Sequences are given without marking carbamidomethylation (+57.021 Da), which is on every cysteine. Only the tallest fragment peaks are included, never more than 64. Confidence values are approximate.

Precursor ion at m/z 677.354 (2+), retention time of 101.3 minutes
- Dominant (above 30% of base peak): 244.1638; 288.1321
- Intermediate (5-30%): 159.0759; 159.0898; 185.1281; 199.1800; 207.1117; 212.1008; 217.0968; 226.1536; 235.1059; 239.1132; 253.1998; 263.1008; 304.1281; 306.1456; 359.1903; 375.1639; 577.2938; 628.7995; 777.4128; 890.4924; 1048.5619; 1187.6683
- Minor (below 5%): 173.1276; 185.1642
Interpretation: ASFSAISLAFDPK
P(correct): 99%
Modified residues: none; Chemical formula: C63H96N14O19; Protein: Plastocyanin-like domain-containing protein (NITMOv2_2863, A0A0K2GEI6); Neutral mass: 1352.693 Da; Order taken from the database: A1-S2, S4-A5, S7-L8, A9-F10, P12-K13
Ion assignments: 159.08 b2, 185.13 internal-AI, 207.11 internal-SF-CO, 217.10 internal-SF-H2O, 226.15 y2-H2O, 235.11 internal-SF, 244.16 y2, 263.10 internal-FD, 288.13 b3-H2O, 306.15 b3, 359.19 y3, 375.16 b4-H2O, 577.29 b6, 777.41 b8, 890.49 y8, 1048.56 y10

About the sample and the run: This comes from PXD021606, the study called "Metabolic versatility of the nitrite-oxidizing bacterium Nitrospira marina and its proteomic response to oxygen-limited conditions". Source species: Nitrospira marina Nb-295. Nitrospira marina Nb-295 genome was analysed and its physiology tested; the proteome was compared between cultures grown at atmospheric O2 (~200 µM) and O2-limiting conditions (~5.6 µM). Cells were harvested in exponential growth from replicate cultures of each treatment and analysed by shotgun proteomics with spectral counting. Conditions of this sample: strain: Nb-295; material: cells. Digestion protease: trypsin. The instrument in this experiment was Q Exactive.